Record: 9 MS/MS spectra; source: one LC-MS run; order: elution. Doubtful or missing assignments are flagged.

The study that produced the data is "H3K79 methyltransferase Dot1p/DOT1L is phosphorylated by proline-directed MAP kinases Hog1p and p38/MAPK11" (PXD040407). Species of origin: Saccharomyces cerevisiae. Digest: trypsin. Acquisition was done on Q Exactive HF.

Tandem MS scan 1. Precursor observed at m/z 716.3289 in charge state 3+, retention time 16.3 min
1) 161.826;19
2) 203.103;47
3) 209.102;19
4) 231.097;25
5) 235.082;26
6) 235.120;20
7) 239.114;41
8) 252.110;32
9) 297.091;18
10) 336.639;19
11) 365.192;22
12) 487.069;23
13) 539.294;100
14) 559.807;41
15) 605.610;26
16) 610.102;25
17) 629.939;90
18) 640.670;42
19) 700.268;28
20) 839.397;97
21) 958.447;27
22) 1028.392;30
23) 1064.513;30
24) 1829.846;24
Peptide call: TETHGEEEDAHDKKPHASK isolated at M+1, probability 0.60; something unlisted, probability 0.40
Annotation: 539.294 -> y5, 559.807 -> y10^2+, 839.397 -> y15^2+, 958.447 -> y17^2+, 231.097 -> b2, 203.103 -> a2, 209.102 -> int(AH), 235.120 -> int(PH), 239.114 -> int(TH)

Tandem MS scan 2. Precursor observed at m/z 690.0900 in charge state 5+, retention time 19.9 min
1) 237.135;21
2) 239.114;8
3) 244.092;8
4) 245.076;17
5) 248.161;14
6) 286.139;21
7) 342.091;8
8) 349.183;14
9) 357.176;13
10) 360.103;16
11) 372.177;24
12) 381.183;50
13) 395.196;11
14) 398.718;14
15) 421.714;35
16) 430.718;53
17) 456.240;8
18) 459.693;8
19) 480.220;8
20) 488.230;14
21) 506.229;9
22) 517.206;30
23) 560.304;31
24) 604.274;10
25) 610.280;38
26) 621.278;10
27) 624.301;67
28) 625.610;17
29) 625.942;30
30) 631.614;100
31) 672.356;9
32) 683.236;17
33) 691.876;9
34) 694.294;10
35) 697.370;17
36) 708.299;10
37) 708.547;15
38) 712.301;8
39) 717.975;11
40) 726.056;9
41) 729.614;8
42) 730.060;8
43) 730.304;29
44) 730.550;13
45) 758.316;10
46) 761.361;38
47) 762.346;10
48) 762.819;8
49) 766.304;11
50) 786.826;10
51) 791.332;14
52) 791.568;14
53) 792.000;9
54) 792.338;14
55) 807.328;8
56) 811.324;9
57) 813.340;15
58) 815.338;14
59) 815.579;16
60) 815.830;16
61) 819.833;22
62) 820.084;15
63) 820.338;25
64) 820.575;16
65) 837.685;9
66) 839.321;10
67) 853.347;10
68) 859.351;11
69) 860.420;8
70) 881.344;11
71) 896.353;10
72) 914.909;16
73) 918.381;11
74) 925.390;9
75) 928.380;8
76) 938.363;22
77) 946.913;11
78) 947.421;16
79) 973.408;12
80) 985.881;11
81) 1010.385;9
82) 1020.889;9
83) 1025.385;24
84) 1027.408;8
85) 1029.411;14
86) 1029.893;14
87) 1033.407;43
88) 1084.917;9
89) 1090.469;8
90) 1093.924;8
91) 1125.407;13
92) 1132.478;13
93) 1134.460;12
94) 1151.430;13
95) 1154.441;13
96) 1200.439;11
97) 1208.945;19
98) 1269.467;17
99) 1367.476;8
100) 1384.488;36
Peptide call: GLDDESGPTHGN(deam)DSGNHRHNEEDDVHTQM(ox)TK, probability 0.25; GLDDESGPTHGNDSGN(deam)HRHNEEDDVHTQM(ox)TK, probability 0.25; GLDDESGPTHGNDSGNHRHN(deam)EEDDVHTQM(ox)TK, probability 0.20; GLDDESGPTHGNDSGNHRHNEEDDVHTQM(ox)TK isolated at M+1, probability 0.10; something unlisted, probability 0.20
Annotation, taking the likeliest candidate: 248.161 -> y2, 395.196 -> y3, 624.301 -> y5, 761.361 -> y6, 381.183 -> y6^2+, 860.420 -> y7, 430.718 -> y7^2+, 488.230 -> y8^2+, 1090.469 -> y9, 946.913 -> y15^2+, 631.614 -> y15^3+, 813.340 -> y21^3+, 286.139 -> b3, 506.229 -> y4-NH3, 560.304 -> y5-CH4SO, 349.183 -> y6-CH4SO^2+, 372.177 -> y6-H2O^2+, 398.718 -> y7-CH4SO^2+, 421.714 -> y7-H2O^2+, 791.332 -> y13-H2O^2+, 342.091 -> int(DDE-H2O), 360.103 -> int(DDE), 947.421 -> y15^2+ M+1

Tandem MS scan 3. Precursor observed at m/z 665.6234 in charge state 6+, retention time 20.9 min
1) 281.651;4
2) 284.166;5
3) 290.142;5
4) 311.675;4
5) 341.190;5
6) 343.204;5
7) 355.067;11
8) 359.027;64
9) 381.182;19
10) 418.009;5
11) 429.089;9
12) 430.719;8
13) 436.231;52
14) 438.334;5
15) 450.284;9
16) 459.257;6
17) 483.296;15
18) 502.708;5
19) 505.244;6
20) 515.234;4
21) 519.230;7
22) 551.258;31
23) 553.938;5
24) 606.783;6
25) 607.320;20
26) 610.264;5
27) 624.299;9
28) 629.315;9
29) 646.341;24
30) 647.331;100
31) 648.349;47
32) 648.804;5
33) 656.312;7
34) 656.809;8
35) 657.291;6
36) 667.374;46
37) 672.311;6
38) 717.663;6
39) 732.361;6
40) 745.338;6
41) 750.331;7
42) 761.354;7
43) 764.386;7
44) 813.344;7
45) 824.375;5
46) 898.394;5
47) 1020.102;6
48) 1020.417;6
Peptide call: ASIDRGLDDESGPTHGNDSGNHRHN(deam)EEDDVHTQM(ox)TK, probability 0.15; ASIDRGLDDESGPTHGNDSGNHRHNEEDDVHTQM(ox)TK isolated at M+1, probability 0.15; ASIDRGLDDESGPTHGN(deam)DSGNHRHNEEDDVHTQM(ox)TK, probability 0.15; ASIDRGLDDESGPTHGNDSGN(deam)HRHNEEDDVHTQM(ox)TK, probability 0.15; something unlisted, probability 0.40
Annotation, taking the likeliest candidate: 624.299 -> y5, 761.354 -> y6, 381.182 -> y6^2+, 430.719 -> y7^2+, 610.264 -> y10^2+, 813.344 -> y21^3+, 657.291 -> b13^2+, 459.257 -> y4-CH4SO, 505.244 -> y4-H2O

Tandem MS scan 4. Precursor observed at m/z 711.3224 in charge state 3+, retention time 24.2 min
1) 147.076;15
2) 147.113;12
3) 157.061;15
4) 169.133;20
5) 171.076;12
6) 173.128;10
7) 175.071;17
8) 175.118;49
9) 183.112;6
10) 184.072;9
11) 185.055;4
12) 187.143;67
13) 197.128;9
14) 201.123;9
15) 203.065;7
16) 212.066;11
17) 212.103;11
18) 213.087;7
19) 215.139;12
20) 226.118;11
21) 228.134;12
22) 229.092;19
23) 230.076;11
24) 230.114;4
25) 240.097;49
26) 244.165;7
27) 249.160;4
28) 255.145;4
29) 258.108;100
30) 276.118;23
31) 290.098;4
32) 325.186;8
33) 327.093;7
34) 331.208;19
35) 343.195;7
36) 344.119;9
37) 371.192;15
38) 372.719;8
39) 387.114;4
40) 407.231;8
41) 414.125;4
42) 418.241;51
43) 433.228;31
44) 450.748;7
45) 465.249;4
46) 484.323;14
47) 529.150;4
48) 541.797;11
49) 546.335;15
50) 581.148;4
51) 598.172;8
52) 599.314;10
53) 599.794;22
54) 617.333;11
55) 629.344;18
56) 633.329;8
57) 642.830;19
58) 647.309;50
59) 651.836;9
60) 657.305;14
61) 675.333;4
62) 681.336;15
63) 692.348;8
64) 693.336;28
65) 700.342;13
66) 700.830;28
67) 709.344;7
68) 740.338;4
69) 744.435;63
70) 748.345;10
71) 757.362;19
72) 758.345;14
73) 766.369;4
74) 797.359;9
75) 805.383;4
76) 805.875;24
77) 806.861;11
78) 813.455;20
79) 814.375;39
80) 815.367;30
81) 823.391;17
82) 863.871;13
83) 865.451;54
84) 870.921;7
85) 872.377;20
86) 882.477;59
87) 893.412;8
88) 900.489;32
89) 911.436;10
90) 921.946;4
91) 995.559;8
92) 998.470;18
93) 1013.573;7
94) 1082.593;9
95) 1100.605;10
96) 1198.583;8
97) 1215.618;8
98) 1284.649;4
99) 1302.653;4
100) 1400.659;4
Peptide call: SSTINNDSDSLSS(ph)PTKSGVR, probability 0.99
PTMs: phosphorylation on S13 | Chemical formula: C81H139N26O39P | Precursor mass error: +1.1 ppm | Source protein: Protein SSD1 (SSD1, P24276) | Order not fixed by the main ion series: S10-L11, P14-T15, G18-V19
Annotation: 175.118 -> y1, 331.208 -> y3, 418.241 -> y4, 546.335 -> y5, 744.435 -> y7, 372.719 -> y7^2+, 911.436 -> y8, 998.470 -> y9, 1198.583 -> y11, 599.794 -> y11^2+, 657.305 -> y12^2+, 1400.659 -> y13, 700.830 -> y13^2+, 758.345 -> y14^2+, 815.367 -> y15^2+, 872.377 -> y16^2+, 175.071 -> b2, 276.118 -> b3, 813.455 -> y8-H3PO4, 893.412 -> y8-H2O, 407.231 -> y8-H3PO4^2+, 900.489 -> y9-H3PO4, 450.748 -> y9-H3PO4^2+, 1013.573 -> y10-H3PO4, 1100.605 -> y11-H3PO4, 1215.618 -> y12-H3PO4, 1302.653 -> y13-H3PO4, 651.836 -> y13-H3PO4^2+, 709.344 -> y14-H3PO4^2+, 766.369 -> y15-H3PO4^2+, 823.391 -> y16-H3PO4^2+, 863.871 -> y16-NH3^2+, 157.061 -> b2-H2O, 258.108 -> b3-H2O, 371.192 -> b4-H2O, 147.076 -> a2, 173.128 -> int(SL-CO), 183.112 -> int(SL-H2O), 185.055 -> int(DS-H2O), 187.143 -> int(TI-CO), 197.128 -> int(TI-H2O), 201.123 -> int(SL), 203.065 -> int(DS), 215.139 -> int(TI), 228.134 -> int(IN), 229.092 -> int(NN), 230.076 -> int(ND), 290.098 -> int(SDS), 344.119 -> int(NND)

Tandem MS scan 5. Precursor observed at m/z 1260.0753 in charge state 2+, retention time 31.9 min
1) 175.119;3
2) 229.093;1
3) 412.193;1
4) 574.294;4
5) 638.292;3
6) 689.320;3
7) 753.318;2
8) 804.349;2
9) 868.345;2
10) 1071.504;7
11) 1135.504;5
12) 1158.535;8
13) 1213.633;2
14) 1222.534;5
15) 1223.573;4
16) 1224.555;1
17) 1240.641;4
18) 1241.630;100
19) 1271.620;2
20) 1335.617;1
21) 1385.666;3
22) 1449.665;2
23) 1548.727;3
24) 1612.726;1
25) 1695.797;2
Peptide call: LTNNSTQFYNISPAVDDSM(ox)TQR isolated at M+1, probability 0.35; LTN(deam)NSTQFYNISPAVDDSM(ox)TQR, probability 0.20; LTNN(deam)STQFYNISPAVDDSM(ox)TQR, probability 0.20; LTNNSTQ(deam)FYNISPAVDDSM(ox)TQR, probability 0.05
Source protein: GTPase-activating protein BEM2/IPL2 (BEM2, P39960)
Annotation, taking the likeliest candidate: 175.119 -> y1, 638.292 -> y5, 753.318 -> y6, 868.345 -> y7, 1135.504 -> y10, 1222.534 -> y11, 1335.617 -> y12, 1449.665 -> y13, 1612.726 -> y14, 574.294 -> y5-CH4SO, 689.320 -> y6-CH4SO, 804.349 -> y7-CH4SO, 1071.504 -> y10-CH4SO, 1158.535 -> y11-CH4SO, 1271.620 -> y12-CH4SO, 1385.666 -> y13-CH4SO, 1548.727 -> y14-CH4SO, 1695.797 -> y15-CH4SO

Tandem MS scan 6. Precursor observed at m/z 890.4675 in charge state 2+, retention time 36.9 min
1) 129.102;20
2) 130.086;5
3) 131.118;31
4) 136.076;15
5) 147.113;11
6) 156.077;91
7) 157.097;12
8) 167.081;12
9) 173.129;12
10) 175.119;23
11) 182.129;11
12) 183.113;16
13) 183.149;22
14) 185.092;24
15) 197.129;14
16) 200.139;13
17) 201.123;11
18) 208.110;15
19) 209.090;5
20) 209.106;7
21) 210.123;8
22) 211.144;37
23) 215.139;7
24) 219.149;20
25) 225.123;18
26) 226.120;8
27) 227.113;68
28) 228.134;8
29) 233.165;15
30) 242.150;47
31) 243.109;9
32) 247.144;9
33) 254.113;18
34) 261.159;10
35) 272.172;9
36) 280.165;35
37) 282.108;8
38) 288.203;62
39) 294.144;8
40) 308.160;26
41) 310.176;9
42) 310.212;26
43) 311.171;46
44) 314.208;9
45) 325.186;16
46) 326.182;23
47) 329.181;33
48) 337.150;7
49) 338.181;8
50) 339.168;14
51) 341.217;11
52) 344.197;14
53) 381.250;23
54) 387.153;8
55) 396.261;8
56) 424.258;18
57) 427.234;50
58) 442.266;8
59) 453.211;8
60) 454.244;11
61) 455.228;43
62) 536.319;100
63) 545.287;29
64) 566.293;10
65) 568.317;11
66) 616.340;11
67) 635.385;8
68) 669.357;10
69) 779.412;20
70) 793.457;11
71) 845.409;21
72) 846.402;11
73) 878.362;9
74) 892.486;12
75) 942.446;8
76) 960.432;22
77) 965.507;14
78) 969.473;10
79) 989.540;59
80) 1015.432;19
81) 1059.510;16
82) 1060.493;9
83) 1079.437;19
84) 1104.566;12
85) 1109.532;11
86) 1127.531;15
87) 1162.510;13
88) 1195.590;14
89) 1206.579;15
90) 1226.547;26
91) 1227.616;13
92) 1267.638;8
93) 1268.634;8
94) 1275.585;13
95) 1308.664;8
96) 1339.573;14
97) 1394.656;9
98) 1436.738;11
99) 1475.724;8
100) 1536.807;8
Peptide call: QPVFLTEGDGTVPLVAH, probability 0.99
PTMs: none | Chemical formula: C81H126N20O25 | Precursor mass error: +0.1 ppm | Source protein: Phospholipid:diacylglycerol acyltransferase (LRO1, P40345) | Peptide ends: one end was not made by the enzyme | Order not fixed by the main ion series: Q1-P2, F4-L5, T6-E7, G8-D9, G10-T11, P13-L14
Annotation: 156.077 -> y1, 227.113 -> y2, 326.182 -> y3, 536.319 -> y5, 635.385 -> y6, 793.457 -> y8, 965.507 -> y10, 1195.590 -> y12, 226.120 -> b2, 325.186 -> b3, 208.110 -> b2-H2O, 209.090 -> b2-NH3, 308.160 -> b3-NH3, 454.244 -> b4-H2O, 455.228 -> b4-NH3, 568.317 -> b5-NH3, 669.357 -> b6-NH3, 969.473 -> b9-H2O, 1127.531 -> b11-H2O, 1436.738 -> b14-H2O, 1536.807 -> b15-NH3, 310.212 -> int(VPL), 344.197 -> int(PVF), 381.250 -> int(PLVA)

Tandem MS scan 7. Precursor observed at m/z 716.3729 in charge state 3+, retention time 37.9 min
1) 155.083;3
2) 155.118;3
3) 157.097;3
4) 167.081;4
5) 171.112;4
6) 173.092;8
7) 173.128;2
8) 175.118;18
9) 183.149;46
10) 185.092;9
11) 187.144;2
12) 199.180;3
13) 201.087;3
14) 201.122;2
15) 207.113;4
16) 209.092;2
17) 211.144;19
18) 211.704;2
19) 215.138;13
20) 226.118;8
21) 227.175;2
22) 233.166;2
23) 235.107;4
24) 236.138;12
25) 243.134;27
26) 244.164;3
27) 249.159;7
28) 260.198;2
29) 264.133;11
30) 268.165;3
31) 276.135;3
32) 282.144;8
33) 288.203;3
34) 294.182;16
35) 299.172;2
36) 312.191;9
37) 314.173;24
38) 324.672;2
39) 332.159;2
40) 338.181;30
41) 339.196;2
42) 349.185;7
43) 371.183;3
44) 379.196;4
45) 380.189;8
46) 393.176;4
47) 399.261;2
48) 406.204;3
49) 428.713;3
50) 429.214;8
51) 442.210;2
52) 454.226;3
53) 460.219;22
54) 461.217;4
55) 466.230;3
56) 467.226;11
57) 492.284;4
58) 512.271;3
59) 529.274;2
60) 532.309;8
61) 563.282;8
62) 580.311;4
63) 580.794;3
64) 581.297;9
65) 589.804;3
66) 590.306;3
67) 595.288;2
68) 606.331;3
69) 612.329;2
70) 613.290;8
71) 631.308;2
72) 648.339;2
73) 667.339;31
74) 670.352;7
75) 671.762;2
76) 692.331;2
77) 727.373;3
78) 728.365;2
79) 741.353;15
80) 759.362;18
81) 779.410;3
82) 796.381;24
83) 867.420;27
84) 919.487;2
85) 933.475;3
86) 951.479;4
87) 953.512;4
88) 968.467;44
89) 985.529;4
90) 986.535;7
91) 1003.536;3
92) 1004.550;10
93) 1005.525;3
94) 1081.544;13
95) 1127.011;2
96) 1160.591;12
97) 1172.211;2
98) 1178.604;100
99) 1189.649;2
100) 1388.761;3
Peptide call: (ac)-EKPSFQPLPLTAESLEYR, probability 0.90
PTMs: acetylation on the N-terminus | Chemical formula: C98H151N23O31 | Precursor mass error: +1.0 ppm | Source protein: Protein SSD1 (SSD1, P24276) | Order not fixed by the main ion series: E1-F5
Annotation: 175.118 -> y1, 338.181 -> y2, 467.226 -> y3, 580.311 -> y4, 667.339 -> y5, 796.381 -> y6, 867.420 -> y7, 968.467 -> y8, 1081.544 -> y9, 1178.604 -> y10, 589.804 -> y10^2+, 631.308 -> b5, 759.362 -> b6, 380.189 -> b6^2+, 428.713 -> b7^2+, 563.282 -> y4-NH3, 1160.591 -> y10-H2O, 580.794 -> y10-H2O^2+, 581.297 -> y10-NH3^2+, 282.144 -> b2-H2O, 379.196 -> b3-H2O, 466.230 -> b4-H2O, 613.290 -> b5-H2O, 741.353 -> b6-H2O, 371.183 -> b6-H2O^2+, 155.083 -> int(TA-H2O), 157.097 -> int(PS-CO), 167.081 -> int(PS-H2O), 173.092 -> int(TA), 173.128 -> int(SL-CO), 183.149 -> int(PL-CO), 185.092 -> int(PS), 187.144 -> int(LT-CO), 201.087 -> int(AE), 201.122 -> int(SL), 207.113 -> int(SF-CO), 211.144 -> int(PL), 215.138 -> int(LT), 226.118 -> int(QP), 235.107 -> int(SF), 243.134 -> int(LE), 276.135 -> int(FQ), 294.182 -> int(PLT-H2O), 312.191 -> int(PLT), 332.159 -> int(PSF), 460.219 -> int(PSFQ), 512.271 -> int(PLTAE), 670.352 -> int(PSFQPL), 590.306 -> y10^2+ M+1

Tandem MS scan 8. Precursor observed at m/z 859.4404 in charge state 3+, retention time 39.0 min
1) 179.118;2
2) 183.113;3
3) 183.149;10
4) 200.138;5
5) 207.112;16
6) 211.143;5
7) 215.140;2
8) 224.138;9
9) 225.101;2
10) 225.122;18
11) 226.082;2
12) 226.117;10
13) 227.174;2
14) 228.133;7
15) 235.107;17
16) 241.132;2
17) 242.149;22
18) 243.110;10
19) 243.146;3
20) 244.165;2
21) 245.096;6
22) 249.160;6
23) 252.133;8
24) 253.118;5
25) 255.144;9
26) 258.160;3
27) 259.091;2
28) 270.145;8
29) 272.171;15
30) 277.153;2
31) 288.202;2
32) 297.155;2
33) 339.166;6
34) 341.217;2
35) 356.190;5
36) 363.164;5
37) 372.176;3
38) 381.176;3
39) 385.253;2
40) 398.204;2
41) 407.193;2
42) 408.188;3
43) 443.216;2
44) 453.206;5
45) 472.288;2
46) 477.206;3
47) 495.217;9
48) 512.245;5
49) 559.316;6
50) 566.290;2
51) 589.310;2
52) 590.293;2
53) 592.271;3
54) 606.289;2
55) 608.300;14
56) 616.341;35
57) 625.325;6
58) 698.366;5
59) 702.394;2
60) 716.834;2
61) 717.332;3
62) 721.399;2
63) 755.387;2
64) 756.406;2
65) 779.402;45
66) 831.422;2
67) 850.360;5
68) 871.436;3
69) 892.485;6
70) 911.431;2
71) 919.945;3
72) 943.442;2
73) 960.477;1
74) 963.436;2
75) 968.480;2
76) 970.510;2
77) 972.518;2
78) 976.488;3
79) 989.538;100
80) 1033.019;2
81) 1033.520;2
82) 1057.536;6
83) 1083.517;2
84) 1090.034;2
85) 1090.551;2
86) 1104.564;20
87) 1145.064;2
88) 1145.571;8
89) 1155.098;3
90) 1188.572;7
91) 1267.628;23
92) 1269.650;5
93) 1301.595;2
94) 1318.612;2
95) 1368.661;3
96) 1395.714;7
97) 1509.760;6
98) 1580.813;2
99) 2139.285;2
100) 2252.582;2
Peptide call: (ac)-QVQNLLEEANKYDPIYGSSLPR, probability 0.75; something unlisted, probability 0.25
Annotation: 272.171 -> y2, 385.253 -> y3, 472.288 -> y4, 559.316 -> y5, 616.341 -> y6, 779.402 -> y7, 892.485 -> y8, 989.538 -> y9, 1104.564 -> y10, 1267.628 -> y11, 1395.714 -> y12, 698.366 -> y12^2+, 1509.760 -> y13, 755.387 -> y13^2+, 1580.813 -> y14, 919.945 -> y16^2+, 976.488 -> y17^2+, 1033.019 -> y18^2+, 1090.034 -> y19^2+, 270.145 -> b2, 398.204 -> b3, 512.245 -> b4, 625.325 -> b5, 255.144 -> y2-NH3, 228.133 -> y4-NH3^2+, 972.518 -> y9-NH3, 911.431 -> y16-NH3^2+, 1145.064 -> y20-H2O^2+, 1145.571 -> y20-NH3^2+, 252.133 -> b2-H2O, 253.118 -> b2-NH3, 381.176 -> b3-NH3, 495.217 -> b4-NH3, 608.300 -> b5-NH3, 242.149 -> a2, 183.149 -> int(PI-CO), 211.143 -> int(PI), 227.174 -> int(LL), 243.110 -> int(QN), 243.146 -> int(NK), 249.160 -> int(IY-CO), 259.091 -> int(EE), 277.153 -> int(IY), 341.217 -> int(NLL), 356.190 -> int(QNL), 372.176 -> int(LEE), 407.193 -> int(KYD), 1033.520 -> y18^2+ M+1

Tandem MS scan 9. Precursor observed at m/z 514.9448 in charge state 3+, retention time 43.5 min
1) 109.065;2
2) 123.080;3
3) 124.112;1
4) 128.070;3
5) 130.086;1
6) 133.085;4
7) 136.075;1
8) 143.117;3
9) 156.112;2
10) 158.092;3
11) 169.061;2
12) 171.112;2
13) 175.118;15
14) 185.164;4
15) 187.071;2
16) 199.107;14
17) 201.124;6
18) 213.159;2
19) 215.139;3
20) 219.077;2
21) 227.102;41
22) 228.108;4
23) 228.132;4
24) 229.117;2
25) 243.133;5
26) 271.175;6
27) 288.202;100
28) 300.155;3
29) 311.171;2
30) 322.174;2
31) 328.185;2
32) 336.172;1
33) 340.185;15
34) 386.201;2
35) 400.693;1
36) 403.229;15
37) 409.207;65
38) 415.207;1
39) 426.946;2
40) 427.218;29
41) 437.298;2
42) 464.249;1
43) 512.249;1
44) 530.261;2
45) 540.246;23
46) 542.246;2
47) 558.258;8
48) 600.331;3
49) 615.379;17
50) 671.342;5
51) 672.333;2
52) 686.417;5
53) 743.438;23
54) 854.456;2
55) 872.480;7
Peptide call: (+26)-AEISMLEGAVLDIR, probability 0.90
PTMs: an acetaldehyde adduct on the N-terminus | Precursor mass error: +0.2 ppm | Source protein: Glutathione S-transferase class-mu 26 kDa isozyme (P08515) | Order not fixed by the main ion series: A1-E2, V10-L11
Annotation: 175.118 -> y1, 288.202 -> y2, 403.229 -> y3, 615.379 -> y5, 686.417 -> y6, 743.438 -> y7, 872.480 -> y8, 227.102 -> b2, 340.185 -> b3, 427.218 -> b4, 558.258 -> b5, 671.342 -> b6, 158.092 -> y1-NH3, 271.175 -> y2-NH3, 386.201 -> y3-NH3, 322.174 -> b3-H2O, 409.207 -> b4-H2O, 540.246 -> b5-H2O, 199.107 -> a2, 530.261 -> a5, 143.117 -> int(AV-CO), 169.061 -> int(EG-H2O), 171.112 -> int(AV), 185.164 -> int(VL-CO), 187.071 -> int(EG), 201.124 -> int(IS), 213.159 -> int(VL), 215.139 -> int(EI-CO), 219.077 -> int(SM), 228.132 -> int(GAV), 229.117 -> int(LD), 243.133 -> int(EI), 300.155 -> int(LEG), 328.185 -> int(VLD)